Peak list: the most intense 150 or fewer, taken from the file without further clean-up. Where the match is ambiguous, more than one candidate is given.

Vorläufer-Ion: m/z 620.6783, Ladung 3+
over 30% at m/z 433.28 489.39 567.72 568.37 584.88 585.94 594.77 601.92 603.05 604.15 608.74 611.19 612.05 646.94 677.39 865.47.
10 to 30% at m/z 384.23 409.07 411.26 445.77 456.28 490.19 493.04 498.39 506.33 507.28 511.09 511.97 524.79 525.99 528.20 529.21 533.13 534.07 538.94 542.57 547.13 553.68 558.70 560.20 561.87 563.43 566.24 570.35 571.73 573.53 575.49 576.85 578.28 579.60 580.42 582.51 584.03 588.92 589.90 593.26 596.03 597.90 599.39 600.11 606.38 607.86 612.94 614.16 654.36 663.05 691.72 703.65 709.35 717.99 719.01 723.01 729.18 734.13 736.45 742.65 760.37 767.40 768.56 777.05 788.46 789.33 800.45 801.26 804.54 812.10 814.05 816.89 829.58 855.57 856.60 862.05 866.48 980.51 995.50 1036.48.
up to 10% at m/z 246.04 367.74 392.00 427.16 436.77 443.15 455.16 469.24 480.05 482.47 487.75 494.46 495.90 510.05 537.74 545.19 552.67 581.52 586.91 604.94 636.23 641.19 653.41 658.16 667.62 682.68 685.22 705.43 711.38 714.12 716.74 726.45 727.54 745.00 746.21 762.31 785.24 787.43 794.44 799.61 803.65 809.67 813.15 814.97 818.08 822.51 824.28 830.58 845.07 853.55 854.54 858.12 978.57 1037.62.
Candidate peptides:
* HFGLIPSGGGGILTHAVAR (99%)
Modifications: none
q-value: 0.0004
Neutral mass: 1859.013 Da
Residues whose order the peaks leave open: G3-L4, P6-G11, L13-H15, A16-V17, A18-R19
Peak identities:
246.04	y2
427.16	a4
455.16	b4
568.37	b5
646.94	y14^2
654.36	y6 or b14^2
703.65	y15^2
714.12	b15-18^2
723.01	b15^2
767.40	y7
788.46	y17^2
862.05	y18^2
980.51	b11

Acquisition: Enzymatic digestion was performed using trypsin. Peptide fragmentation: CID. The fragment scans are low resolution (about ±0.5 m/z).